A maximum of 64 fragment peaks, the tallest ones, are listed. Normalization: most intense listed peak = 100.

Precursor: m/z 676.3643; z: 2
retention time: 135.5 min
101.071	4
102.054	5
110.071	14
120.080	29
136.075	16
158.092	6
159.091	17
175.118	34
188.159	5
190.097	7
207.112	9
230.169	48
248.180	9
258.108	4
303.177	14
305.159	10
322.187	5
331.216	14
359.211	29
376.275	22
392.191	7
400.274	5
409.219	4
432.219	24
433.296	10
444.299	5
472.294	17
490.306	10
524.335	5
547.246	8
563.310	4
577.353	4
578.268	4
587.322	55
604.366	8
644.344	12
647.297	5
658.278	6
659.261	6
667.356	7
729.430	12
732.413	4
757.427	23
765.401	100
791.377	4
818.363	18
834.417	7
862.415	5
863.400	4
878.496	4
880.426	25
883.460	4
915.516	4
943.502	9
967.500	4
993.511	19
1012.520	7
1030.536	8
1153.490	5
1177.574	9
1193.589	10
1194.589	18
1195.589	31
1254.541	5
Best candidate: [TMT6plex]-ELN[Deamidated]GLWSFR
Match probability: 99%
Precursor error: +0.4 ppm | Cleavages seen: 8 of 8 | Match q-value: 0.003 | From protein: Beta-glucuronidase (GUSB, O97524) | Species: Felis catus | Stretches of unproven order: none
Explained peaks:
175.118,y1
322.187,y2
409.219,y3
765.401,y6
880.426,y7
993.511,y8
359.211,b1
472.294,b2
587.322,b3
644.344,b4
757.427,b5
943.502,b6
1030.536,b7
158.092,y1-NH3
305.159,y2-NH3
392.191,y3-NH3
578.268,y4-NH3
862.415,y7-H2O
863.400,y7-NH3
1012.520,b7-H2O
331.216,a1
444.299,a2
729.430,a5
915.516,a6
667.356,precursor-H2O++
102.054,imm E
120.080,imm F
159.091,imm W
230.169,whole tag

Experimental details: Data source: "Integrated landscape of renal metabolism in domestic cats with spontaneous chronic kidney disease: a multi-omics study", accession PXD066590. The origin of the sample is Felis catus. The protein sample was treated with trypsin for digestion. Acquired on Orbitrap Fusion Lumos.